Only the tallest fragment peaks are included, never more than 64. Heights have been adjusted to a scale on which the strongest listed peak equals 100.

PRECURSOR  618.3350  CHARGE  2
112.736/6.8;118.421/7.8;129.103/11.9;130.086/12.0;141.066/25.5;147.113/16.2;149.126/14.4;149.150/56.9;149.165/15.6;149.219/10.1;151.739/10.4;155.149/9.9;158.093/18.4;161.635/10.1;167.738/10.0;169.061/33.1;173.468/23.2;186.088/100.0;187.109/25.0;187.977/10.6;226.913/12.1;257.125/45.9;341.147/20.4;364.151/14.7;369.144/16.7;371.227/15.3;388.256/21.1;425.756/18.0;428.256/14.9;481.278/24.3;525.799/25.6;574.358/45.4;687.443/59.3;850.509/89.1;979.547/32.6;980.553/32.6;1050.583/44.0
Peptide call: ANAEYLK[Carboxymethyl]QIK, 0.75; else other, 0.25
Measured neutral mass: 1234.655 Da
Ions assigned: y1 at 147.11 | y3 at 388.26 | y4 at 574.36 | y5 at 687.44 | y6 at 850.51 | y6++ at 425.76 | y7 at 979.55 | y8 at 1050.58 | y8++ at 525.80 | b2 at 186.09 | b3 at 257.13 | y1-H2O at 129.10 | y1-NH3 at 130.09 | y3-NH3 at 371.23 | y7-H2O++ at 481.28 | b2-NH3 at 169.06 | b4-NH3 at 369.14 | a2 at 158.09 | int AEY at 364.15 | y7 iso1 at 980.55

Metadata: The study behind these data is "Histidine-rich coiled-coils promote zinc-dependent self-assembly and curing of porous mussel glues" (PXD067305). Sample organism: Mytilus edulis. Digestion was done with trypsin. The mass spectrometer used for acquisition was Orbitrap Fusion.